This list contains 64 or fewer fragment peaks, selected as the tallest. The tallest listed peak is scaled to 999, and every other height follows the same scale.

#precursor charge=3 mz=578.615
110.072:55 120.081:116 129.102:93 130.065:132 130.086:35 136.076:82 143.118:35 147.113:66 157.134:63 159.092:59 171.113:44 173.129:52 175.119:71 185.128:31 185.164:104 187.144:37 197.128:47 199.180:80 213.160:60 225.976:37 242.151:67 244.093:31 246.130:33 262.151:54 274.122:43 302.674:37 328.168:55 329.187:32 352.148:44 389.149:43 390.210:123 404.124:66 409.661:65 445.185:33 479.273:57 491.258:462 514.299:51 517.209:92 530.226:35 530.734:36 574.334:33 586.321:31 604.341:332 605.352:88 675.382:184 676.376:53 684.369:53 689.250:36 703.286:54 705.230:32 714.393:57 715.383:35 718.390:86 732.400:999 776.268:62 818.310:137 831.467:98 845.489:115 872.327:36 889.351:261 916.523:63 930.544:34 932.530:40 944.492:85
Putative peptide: IC[+57.0215]DQWDALGALTQSR, 0.99
PTMs: carbamidomethylation on C2
Molecular formula: C73H116N22O25S
Calculated monoisotopic mass: 1732.8203 Da
Residues the ladder does not order: I1-C2
Assigned peaks: 143.118: internal LG-CO; 157.134: internal AL-CO; 159.092: imm(W); 171.113: internal LG; 175.119: y1+; 185.128: internal AL; 242.151: internal ALG; 244.093: internal DQ; 246.130: y4++; 262.151: y2+; 274.122: b2+; 302.674: y5++; 329.187: y6-H2O++; 389.149: b3+; 390.210: y3+; 404.124: internal C[+57.0215]DQ; 491.258: y4+; 517.209: b4+; 604.341: y5+; 675.382: y6+; 703.286: b5+; 714.393: y7-H2O+; 732.400: y7+; 818.310: b6+; 845.489: y8+; 872.327: b7-NH3+; 889.351: b7+; 916.523: y9+

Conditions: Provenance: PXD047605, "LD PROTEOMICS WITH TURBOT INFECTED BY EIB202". Sample source (organism): Scophthalmus maximus. Experimental condition: material: liver lipid droplets; time: 48 hours post-injection; treatment: PBS injection (control). Digestion of the proteins employed trypsin. Run on Q Exactive HF, fragmented with HCD.